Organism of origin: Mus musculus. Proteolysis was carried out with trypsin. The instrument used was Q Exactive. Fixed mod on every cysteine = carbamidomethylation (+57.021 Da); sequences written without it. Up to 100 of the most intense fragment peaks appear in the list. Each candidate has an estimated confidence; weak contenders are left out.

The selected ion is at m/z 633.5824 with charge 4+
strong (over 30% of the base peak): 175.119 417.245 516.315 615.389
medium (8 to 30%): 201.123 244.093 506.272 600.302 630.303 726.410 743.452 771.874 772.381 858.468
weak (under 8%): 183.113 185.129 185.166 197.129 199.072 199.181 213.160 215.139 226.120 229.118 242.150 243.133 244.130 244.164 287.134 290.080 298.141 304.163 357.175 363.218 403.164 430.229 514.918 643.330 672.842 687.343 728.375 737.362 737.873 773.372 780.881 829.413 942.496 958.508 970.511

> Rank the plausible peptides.
DKNELKEICELTSIDQVVLER
Confidence: 99%

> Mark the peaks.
{"y1+": 175.12, "y2+": 304.16, "y3+": 417.25, "y4+": 516.32, "y5+": 615.39, "y6+": 743.45, "y7+": 858.47, "b2+": 244.13, "b5+": 600.30, "b8+": 970.51, "b10++": 630.30, "b12++": 737.36, "b13++": 780.88, "y2-NH3+": 287.13, "y6-NH3+": 726.41, "y6-H2O++": 363.22, "y14-NH3++": 829.41, "b2-H2O+": 226.12, "b12-H2O++": 728.38, "b13-H2O++": 771.87, "b13-NH3++": 772.38, "int. SI-H2O": 183.11, "int. VL-CO": 185.17, "int. LT-H2O": 197.13, "int. SI": 201.12, "int. VL": 213.16, "int. LT": 215.14, "int. ID": 229.12, "int. EL": 243.13, "int. NE": 244.09, "int. CE": 290.08, "int. EIC": 403.16}

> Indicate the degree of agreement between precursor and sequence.
With a calculated m/z of 633.5810, the error comes to +2.2 ppm.

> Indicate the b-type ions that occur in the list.
b2, b5, b8, b10, b12 and b13.